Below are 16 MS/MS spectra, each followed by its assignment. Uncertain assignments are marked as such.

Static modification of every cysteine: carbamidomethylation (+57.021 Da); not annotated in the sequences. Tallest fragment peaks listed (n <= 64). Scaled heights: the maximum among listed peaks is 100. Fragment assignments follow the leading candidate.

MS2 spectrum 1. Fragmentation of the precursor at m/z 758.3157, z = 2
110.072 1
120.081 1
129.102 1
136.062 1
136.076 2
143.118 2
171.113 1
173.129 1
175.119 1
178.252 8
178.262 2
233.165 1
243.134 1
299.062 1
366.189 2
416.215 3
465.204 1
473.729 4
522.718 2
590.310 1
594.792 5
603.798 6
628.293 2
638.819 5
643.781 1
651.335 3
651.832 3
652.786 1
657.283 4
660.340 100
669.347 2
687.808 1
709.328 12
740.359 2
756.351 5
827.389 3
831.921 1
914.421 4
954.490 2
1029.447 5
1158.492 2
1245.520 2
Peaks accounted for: none made
Best hit: unidentified

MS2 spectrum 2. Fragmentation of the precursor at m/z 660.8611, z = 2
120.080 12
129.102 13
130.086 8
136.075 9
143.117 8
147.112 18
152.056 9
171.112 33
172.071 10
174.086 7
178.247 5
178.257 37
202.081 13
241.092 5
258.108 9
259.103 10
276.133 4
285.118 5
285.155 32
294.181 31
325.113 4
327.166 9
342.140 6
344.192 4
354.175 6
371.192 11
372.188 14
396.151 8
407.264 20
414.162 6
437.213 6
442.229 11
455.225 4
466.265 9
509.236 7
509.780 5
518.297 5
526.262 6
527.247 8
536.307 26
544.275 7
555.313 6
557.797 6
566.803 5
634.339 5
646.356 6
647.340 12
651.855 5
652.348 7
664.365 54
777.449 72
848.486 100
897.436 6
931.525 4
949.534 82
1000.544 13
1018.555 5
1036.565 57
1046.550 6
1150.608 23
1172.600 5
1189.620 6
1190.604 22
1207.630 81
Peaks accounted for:
147.11 y1
294.18 y2
407.26 y3
536.31 y4
1150.61 y9
171.11 b2
129.10 y1-H2O
130.09 y1-NH3
518.30 y4-H2O
566.80 y9-H2O 2+
897.44 b8-NH3
143.12 a2
651.86 prec-H2O 2+
652.35 prec-NH3 2+
120.08 immonium F
Best hit: GLELERSELFK
P(correct): 0.45
Close rivals: LGELERSELFK (prob. 0.15); GLELRESELFK (prob. 0.10)
The order of two neighbouring residues is in doubt.

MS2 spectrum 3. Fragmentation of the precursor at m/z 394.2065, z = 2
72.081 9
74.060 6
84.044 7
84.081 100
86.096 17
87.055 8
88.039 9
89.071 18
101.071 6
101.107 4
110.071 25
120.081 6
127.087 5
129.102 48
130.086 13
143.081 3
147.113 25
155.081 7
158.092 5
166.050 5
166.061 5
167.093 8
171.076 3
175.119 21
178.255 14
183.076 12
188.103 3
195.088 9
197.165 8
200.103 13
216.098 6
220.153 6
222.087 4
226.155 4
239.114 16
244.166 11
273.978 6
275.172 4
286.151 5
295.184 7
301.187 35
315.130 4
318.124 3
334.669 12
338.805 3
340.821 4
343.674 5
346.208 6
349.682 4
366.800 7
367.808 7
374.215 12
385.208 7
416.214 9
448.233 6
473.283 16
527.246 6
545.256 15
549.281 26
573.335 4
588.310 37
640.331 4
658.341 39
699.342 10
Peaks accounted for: none made
Best hit: unassigned

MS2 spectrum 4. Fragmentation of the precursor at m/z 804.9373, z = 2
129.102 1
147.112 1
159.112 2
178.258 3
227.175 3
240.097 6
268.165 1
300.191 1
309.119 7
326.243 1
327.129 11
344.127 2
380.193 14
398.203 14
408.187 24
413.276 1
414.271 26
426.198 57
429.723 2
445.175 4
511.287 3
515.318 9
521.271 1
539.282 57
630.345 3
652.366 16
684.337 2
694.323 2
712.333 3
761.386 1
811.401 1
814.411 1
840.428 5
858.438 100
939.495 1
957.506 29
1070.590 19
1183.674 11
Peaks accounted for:
147.11 y1
414.27 y4
515.32 y5
630.35 y6
761.39 y7
858.44 y8
429.72 y8 2+
957.51 y9
1070.59 y10
1183.67 y11
240.10 b2
327.13 b3
426.20 b4
539.28 b5
652.37 b6
129.10 y1-H2O
300.19 y3-NH3
840.43 y8-H2O
939.50 y9-H2O
309.12 b3-H2O
408.19 b4-H2O
521.27 b5-H2O
398.20 a4
511.29 a5
227.18 internal LL
268.17 internal PGI
326.24 internal VLL
344.13 internal PMD
413.28 internal SVLL
445.18 internal PMDT
Best hit: [Gln->pyro-Glu]-QQSVLLVPMDTPGIK
P(correct): 0.99
Intensity explained: 93%
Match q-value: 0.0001
Source protein: Acyl-CoA dehydrogenase family member 10 (ACAD10, Q6JQN1)

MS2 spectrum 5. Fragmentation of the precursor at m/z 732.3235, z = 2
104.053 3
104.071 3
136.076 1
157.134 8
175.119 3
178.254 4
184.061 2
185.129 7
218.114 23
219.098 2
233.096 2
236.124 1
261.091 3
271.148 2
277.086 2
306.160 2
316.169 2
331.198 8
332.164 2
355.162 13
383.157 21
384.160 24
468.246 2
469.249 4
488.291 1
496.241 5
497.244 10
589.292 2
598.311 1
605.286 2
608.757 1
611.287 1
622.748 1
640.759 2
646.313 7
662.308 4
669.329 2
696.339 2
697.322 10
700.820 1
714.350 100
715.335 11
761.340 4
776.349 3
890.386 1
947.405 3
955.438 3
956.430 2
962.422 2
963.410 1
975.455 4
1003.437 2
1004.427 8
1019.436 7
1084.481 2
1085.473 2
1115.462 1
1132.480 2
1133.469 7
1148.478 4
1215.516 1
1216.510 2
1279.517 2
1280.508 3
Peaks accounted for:
175.12 y1
605.29 y4
662.31 y5
776.35 y6
962.42 y8
1019.44 y9
1148.48 y10
1279.52 y11
185.13 b2
316.17 b3
598.31 y5-CH4SO
955.44 y9-CH4SO
1084.48 y10-CH4SO
1215.52 y11-CH4SO
157.13 a2
104.05 immonium M
1216.51 y11-CH4SO 13C
Best hit: ALMEGGENGPWM[Oxidation]R
P(correct): 0.75
Close rivals: ALMEGGENGPW[Oxidation]MR (prob. 0.10)
The site of the modification is ambiguous.
Source protein: Acyl-CoA dehydrogenase family member 10 (ACAD10, Q6JQN1)

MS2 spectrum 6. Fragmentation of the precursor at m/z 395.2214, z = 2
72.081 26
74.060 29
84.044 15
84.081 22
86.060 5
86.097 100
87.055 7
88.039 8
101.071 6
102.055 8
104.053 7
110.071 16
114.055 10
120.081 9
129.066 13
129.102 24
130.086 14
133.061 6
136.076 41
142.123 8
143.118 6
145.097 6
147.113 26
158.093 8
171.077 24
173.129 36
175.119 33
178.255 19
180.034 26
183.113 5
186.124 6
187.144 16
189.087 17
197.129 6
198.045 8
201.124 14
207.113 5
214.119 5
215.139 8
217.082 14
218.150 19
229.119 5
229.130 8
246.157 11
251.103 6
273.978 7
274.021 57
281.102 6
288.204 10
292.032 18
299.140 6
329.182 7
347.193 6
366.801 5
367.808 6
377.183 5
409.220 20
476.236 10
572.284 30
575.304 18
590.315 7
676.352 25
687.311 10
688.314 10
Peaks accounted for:
147.11 y1
218.15 y2
347.19 y3
476.24 y4
575.30 y5
676.35 y6
215.14 b2
129.10 y1-H2O
130.09 y1-NH3
201.12 y2-NH3
329.18 y3-H2O
197.13 b2-H2O
187.14 a2
72.08 immonium V
74.06 immonium T
84.04 immonium E-H2O
84.08 immonium K-NH3
86.10 immonium L/I
102.06 immonium E
Best hit: ITVEEAK
P(correct): 0.95
Intensity explained: 40%
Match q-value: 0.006

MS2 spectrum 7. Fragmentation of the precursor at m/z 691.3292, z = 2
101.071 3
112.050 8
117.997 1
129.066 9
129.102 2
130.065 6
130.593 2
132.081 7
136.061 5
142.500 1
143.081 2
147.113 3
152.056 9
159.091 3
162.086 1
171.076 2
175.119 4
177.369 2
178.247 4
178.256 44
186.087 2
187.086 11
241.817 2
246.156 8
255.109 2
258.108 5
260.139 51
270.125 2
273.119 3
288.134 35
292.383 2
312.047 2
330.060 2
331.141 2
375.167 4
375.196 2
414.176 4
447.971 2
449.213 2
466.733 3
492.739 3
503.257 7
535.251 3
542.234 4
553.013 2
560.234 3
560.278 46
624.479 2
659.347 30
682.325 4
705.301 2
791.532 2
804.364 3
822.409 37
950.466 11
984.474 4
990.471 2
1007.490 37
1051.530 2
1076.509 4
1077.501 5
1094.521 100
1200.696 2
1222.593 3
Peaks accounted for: none made
Best hit: none found

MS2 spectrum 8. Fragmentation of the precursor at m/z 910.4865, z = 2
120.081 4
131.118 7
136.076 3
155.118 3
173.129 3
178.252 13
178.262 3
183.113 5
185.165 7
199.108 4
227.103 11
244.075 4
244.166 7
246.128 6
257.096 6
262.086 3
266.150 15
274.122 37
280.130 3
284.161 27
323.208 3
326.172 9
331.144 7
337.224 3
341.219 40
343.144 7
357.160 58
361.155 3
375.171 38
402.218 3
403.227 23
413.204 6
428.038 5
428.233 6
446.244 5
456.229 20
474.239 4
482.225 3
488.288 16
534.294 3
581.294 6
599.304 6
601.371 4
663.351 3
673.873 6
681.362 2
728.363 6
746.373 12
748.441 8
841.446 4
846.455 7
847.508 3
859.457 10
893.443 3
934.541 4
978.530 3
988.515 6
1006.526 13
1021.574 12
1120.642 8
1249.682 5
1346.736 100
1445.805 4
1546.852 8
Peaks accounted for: none made
Best hit: unidentified

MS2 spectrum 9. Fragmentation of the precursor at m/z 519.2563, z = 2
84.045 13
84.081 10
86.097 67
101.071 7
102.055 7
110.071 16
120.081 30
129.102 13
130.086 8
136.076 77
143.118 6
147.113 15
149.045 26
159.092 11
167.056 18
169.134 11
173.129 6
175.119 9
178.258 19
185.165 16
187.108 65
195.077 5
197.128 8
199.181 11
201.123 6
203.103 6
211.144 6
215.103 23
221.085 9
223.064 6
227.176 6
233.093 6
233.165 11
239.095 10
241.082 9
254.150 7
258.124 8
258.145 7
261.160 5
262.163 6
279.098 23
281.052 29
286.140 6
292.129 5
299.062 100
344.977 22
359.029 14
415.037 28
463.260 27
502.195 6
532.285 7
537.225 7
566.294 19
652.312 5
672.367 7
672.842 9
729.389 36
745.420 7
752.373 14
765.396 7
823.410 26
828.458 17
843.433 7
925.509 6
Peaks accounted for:
147.11 y1
752.37 y6
823.41 y7
215.10 b2
286.14 b3
129.10 y1-H2O
130.09 y1-NH3
187.11 a2
258.15 a3
84.08 immonium K-NH3
120.08 immonium F
159.09 immonium W
Best hit: VDAAFNWSK
P(correct): 0.35

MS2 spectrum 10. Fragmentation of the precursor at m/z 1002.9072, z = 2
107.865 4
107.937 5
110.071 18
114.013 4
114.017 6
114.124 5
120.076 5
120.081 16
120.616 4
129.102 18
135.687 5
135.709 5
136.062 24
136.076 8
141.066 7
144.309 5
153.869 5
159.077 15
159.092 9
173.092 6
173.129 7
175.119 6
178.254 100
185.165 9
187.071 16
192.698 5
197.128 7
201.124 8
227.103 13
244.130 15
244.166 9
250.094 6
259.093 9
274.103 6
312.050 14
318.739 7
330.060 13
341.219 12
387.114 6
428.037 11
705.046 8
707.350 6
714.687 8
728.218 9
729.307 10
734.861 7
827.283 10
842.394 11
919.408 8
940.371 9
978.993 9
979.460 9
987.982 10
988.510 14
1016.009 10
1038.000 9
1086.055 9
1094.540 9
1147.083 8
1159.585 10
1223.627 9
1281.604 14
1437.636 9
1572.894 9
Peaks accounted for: none made
Best hit: none found

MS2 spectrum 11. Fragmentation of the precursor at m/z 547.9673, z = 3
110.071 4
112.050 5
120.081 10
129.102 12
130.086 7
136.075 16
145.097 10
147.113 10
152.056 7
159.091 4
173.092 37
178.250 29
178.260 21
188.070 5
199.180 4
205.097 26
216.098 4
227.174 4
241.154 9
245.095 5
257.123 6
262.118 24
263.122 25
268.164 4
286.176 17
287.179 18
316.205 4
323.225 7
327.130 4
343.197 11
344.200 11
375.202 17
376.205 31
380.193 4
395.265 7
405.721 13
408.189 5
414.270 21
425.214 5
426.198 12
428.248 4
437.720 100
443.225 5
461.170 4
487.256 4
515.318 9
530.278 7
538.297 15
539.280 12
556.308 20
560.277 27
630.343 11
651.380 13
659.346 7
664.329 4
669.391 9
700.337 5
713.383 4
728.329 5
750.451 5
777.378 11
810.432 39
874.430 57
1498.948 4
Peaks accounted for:
147.11 y1
414.27 y4
515.32 y5
630.34 y6
777.38 y7
874.43 y8
437.72 y8 2+
487.26 y9 2+
257.12 b2
443.23 b4
556.31 b5
669.39 b6
129.10 y1-H2O
130.09 y1-NH3
713.38 y7-CH4SO
380.19 y7-H2O 2+
810.43 y8-CH4SO
405.72 y8-CH4SO 2+
327.13 b3-NH3
425.21 b4-H2O
426.20 b4-NH3
538.30 b5-H2O
539.28 b5-NH3
651.38 b6-H2O
750.45 b7-H2O
268.16 internal PGI
428.25 internal QSVL
461.17 internal PM[Oxidation]DT
Best hit: QQSVLLVPM[Oxidation]DTPGIK
P(correct): 0.99
Intensity explained: 49%
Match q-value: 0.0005
Source protein: Acyl-CoA dehydrogenase family member 10 (ACAD10, Q6JQN1)

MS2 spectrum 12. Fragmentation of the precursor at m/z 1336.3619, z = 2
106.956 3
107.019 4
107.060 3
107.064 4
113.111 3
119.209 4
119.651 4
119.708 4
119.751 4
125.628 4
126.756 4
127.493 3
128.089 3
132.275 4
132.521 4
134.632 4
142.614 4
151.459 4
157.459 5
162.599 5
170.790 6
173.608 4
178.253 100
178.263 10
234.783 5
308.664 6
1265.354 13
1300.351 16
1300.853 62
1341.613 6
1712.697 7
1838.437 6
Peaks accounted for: none made
Best hit: none found

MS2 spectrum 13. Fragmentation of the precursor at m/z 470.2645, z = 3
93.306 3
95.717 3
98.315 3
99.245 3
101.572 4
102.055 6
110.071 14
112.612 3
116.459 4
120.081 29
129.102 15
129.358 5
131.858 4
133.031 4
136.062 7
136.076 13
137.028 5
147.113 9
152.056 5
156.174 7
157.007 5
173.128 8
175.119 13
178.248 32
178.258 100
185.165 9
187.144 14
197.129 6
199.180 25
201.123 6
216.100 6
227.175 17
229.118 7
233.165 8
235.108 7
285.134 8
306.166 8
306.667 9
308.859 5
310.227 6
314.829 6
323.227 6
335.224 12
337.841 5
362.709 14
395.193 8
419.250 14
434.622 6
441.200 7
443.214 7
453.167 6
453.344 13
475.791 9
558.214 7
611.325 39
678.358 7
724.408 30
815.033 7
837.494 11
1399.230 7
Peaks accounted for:
175.12 y1
611.33 y5
306.17 y5 2+
724.41 y6
362.71 y6 2+
837.49 y7
419.25 y7 2+
475.79 y8 2+
441.20 b4-H2O
102.06 a1
453.34 internal LLLI
110.07 immonium H
Best hit: EDTLLLIGHLER
P(correct): 0.90
Intensity explained: 27%
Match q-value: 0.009
Source protein: Nuclear pore complex protein Nup205 (NUP205, Q92621)

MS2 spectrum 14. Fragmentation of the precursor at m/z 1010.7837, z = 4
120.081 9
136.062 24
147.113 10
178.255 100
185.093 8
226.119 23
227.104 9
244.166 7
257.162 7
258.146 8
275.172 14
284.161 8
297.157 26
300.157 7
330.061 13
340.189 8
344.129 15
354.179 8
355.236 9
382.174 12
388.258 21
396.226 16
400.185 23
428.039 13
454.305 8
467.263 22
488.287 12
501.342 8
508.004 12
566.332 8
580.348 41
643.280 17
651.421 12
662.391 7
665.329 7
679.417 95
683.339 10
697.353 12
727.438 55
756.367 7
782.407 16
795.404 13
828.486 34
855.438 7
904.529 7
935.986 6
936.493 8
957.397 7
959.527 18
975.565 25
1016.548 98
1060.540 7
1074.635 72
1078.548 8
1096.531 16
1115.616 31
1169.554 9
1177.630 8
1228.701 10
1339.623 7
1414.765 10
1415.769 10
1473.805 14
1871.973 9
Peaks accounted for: none made
Best hit: unidentified

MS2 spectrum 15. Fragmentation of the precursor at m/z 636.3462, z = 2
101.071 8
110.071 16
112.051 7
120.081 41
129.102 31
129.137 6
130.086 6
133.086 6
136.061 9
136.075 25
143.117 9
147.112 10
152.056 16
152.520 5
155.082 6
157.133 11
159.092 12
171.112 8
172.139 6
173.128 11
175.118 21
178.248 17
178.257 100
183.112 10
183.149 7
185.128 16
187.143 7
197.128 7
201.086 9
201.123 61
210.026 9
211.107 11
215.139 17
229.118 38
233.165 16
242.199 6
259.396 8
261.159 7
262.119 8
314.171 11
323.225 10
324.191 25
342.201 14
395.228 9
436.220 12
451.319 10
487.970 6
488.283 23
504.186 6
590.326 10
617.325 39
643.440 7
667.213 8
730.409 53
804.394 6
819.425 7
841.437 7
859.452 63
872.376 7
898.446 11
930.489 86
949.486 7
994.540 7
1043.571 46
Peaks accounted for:
175.12 y1
488.28 y4
617.33 y5
730.41 y6
859.45 y7
930.49 y8
1043.57 y9
229.12 b2
342.20 b3
841.44 y7-H2O
211.11 b2-H2O
324.19 b3-H2O
395.23 b4-H2O
201.12 a2
157.13 internal LA-CO
185.13 internal LA
201.09 internal AE
314.17 internal LAE
Best hit: EVLAELEALER
P(correct): 0.99
Intensity explained: 49%
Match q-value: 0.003
Source protein: Phosphoenolpyruvate carboxykinase [GTP], mitochondrial (PCK2, Q16822)

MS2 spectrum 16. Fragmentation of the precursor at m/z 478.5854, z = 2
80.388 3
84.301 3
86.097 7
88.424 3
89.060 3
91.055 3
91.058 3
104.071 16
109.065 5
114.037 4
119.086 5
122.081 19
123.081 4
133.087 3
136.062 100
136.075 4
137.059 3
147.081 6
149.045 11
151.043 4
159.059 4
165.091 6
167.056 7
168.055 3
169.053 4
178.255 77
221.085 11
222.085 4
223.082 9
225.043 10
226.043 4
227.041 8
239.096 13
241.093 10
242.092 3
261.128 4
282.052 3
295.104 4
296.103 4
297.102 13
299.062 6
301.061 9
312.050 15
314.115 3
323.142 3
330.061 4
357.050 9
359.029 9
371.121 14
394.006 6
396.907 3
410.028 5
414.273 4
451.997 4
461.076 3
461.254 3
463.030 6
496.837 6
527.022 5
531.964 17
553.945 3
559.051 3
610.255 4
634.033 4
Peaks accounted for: none made
Best hit: unassigned

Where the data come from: The sample was sourced from Homo sapiens. The sample: material: cell lysate affinity pull-down; extract: anti-HA pull-down. Enzyme used for proteolysis: trypsin. Setup: Orbitrap Fusion Lumos, HCD.